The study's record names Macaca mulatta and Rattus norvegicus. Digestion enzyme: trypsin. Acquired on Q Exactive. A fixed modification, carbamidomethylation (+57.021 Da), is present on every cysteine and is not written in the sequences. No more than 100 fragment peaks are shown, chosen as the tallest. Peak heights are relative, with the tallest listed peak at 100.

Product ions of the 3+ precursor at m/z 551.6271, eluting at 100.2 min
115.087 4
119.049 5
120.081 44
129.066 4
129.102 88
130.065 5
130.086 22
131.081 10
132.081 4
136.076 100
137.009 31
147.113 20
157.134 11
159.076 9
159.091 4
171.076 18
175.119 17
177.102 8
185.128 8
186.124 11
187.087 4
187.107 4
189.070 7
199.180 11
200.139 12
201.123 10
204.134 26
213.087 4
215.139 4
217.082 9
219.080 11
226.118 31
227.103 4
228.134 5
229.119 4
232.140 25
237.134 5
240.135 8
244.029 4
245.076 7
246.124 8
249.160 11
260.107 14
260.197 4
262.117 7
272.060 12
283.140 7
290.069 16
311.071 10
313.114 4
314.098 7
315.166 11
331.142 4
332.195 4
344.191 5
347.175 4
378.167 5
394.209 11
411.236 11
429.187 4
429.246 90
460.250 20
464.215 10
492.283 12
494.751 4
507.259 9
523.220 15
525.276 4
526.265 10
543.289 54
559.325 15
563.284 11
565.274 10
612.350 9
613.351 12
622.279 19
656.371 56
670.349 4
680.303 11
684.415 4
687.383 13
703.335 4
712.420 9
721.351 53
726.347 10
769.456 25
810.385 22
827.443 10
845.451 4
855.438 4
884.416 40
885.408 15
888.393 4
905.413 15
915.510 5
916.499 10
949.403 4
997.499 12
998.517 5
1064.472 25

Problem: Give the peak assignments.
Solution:
y1 +K 147.113
y2 +G 204.134
y3 +Q 332.195
y4 +P 429.246
y5 +N 543.289
y6 +I 656.371
y7 +L 769.456
b2 +SA 159.076
b4 +GK 344.191
b5 +Y 507.259
b6 +D 622.279
b7 +V 721.351
b8 +Y 884.416
b9 +L 997.499
y1-H2O 129.102
y1-NH3 130.086
y2-H2O 186.124
y2-NH3 187.107
y3-NH3 315.166
y4-H2O 411.236
y5-NH3 526.265
b7-H2O 703.335
a2 131.081
internal-AG 129.066
internal-IN-CO 200.139
internal-PQ 226.118
internal-IN 228.134
internal-PQG 283.140
internal-YDV 378.167
internal-GKYD 464.215
imm(Y) 136.076

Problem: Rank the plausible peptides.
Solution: SAGKYDVYLINPQGK (prob. 0.99)

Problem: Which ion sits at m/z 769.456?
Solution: m/z 769.456 corresponds to y7, i.e. the last 7 residues (LINPQGK), charge 1+.

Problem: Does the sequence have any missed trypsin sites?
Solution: n = 1; after K4.